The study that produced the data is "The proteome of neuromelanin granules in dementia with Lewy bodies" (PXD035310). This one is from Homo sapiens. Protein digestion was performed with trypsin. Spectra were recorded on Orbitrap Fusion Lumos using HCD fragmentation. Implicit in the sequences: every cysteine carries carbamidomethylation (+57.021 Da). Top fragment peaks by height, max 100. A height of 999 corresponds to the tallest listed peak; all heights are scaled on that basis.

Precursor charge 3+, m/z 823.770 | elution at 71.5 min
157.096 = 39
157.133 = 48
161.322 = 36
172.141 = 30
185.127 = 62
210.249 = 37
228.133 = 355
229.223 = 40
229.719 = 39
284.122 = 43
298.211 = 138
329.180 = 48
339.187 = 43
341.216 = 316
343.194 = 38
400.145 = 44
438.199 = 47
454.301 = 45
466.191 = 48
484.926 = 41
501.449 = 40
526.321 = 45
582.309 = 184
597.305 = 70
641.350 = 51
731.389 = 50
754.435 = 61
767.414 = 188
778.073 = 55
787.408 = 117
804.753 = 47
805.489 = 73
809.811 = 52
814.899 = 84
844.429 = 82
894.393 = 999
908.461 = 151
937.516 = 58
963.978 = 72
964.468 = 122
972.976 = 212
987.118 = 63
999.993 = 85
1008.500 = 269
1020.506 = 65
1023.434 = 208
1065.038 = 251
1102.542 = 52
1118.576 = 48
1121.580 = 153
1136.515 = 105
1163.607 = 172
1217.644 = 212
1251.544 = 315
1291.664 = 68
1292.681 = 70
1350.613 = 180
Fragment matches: b(2) (228.133) | int IIA (298.211) | b(3) (341.216) | b(4) (454.301) | y(14)++ (787.408) | y(6) (805.489) | y(15)++ (844.429) | y(17)++ (908.461) | y(18)-H2O++ (963.978) | y(18)-NH3++ (964.468) | y(18)++ (972.976) | y(19)-NH3++ (999.993) | y(19)++ (1008.500) | y(20)++ (1065.038) | y(21)++ (1121.580) | y(10) (1217.644)
Best candidate: AK(+27.99)IIAEGANGPTTPEADKIFLER
Confidence: possible
Other possibilities: -